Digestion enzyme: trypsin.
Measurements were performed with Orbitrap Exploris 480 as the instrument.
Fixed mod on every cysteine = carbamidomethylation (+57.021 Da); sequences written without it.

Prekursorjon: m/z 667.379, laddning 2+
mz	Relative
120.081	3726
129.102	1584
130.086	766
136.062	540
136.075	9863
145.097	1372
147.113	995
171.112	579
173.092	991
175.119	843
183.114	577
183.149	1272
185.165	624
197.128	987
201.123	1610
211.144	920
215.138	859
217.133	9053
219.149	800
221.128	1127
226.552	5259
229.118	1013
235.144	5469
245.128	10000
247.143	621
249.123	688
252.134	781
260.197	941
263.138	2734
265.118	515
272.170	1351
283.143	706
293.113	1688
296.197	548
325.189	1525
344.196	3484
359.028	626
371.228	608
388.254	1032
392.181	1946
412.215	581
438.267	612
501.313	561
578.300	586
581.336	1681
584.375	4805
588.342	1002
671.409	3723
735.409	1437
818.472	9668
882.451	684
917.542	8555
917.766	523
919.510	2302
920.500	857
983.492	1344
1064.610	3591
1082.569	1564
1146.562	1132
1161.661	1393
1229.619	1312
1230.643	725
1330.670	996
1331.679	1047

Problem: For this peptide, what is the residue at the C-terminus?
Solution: Lysine (K)

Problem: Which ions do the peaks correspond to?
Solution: {"147.113": "y(1)+ +K", "260.197": "y(2)+ +L", "388.254": "y(3)+ +Q", "584.375": "y(5)+ +PV", "671.409": "y(6)+ +S", "818.472": "y(7)+ +F", "917.542": "y(8)+ +V", "1064.610": "y(9)+ +F", "1161.661": "y(10)+ +P", "581.336": "y(10)++", "173.092": "b(2)+ +AT", "129.102": "y(1)-H2O+", "130.086": "y(1)-NH3+", "371.228": "y(3)-NH3+", "252.134": "b(3)-H2O+", "145.097": "a(2)+", "325.189": "int(PVQ)", "344.196": "int(PFV)", "412.215": "int(SPVQ)", "438.267": "int(PVQL)", "120.081": "Imm-F"}

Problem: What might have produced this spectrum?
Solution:
- ATPFVFSPVQLK - 99%
Likely also present: VYEVLTFYTM(+15.99)FSTKPR/3 at m/z 666.67, with y(1)+ 175.119, b(2)+ 263.138, y(2)+ 272.170, b(3)+ 392.181, y(4)+ 501.313, y(5)+ 588.342, y(6)+ 735.409, y(7)+ 882.451, y(8)+ 983.492, y(9)+ 1146.562